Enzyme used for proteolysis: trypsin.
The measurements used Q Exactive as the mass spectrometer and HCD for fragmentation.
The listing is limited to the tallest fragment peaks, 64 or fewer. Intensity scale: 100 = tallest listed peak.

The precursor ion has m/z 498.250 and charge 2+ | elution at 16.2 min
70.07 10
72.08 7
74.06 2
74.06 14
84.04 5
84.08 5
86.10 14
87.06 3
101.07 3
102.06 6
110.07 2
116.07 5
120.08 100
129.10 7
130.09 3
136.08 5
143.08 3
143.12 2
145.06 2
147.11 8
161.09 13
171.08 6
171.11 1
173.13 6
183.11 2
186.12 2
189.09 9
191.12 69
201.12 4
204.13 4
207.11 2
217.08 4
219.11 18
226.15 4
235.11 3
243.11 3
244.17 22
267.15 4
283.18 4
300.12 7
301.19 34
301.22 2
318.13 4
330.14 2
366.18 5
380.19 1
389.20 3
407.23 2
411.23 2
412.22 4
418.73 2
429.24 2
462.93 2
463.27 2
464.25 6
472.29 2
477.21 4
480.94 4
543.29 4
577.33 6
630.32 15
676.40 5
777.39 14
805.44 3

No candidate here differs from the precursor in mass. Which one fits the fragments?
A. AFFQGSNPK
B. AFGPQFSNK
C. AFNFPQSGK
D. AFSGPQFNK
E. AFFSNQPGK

Option E. How many b and y ions match? 7 for A, 4 for B, 5 for C, 4 for D and 10 for E.

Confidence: 99%
Annotation:
* 147.11 = y1+ +K
* 204.13 = y2+ +G
* 301.19 = y3+ +P
* 429.24 = y4+ +Q
* 543.29 = y5+ +N
* 630.32 = y6+ +S
* 777.39 = y7+ +F
* 389.20 = y7++
* 219.11 = b2+ +AF
* 366.18 = b3+ +F
* 129.10 = y1-H2O+
* 130.09 = y1-NH3+
* 186.12 = y2-H2O+
* 283.18 = y3-H2O+
* 412.22 = y4-NH3+
* 380.19 = y7-H2O++
* 191.12 = a2+
* 207.11 = int(FS-CO)
* 235.11 = int(FS)
* 243.11 = int(NQ)
* 330.14 = int(SNQ)
* 477.21 = int(FSNQ)
* 70.07 = imm P
* 84.04 = imm Q-NH3
* 84.08 = imm K-NH3
* 87.06 = imm N
* 101.07 = imm Q
* 120.08 = imm F
Apparently also in the isolation window: TSEVIGYPK, 2+, precursor 497.26. Ions: b2+ 189.09, y2+ 244.17, b3+ 318.13, y3+ 407.23, y4+ 464.25, y5+ 577.33, y6+ 676.40, y7+ 805.44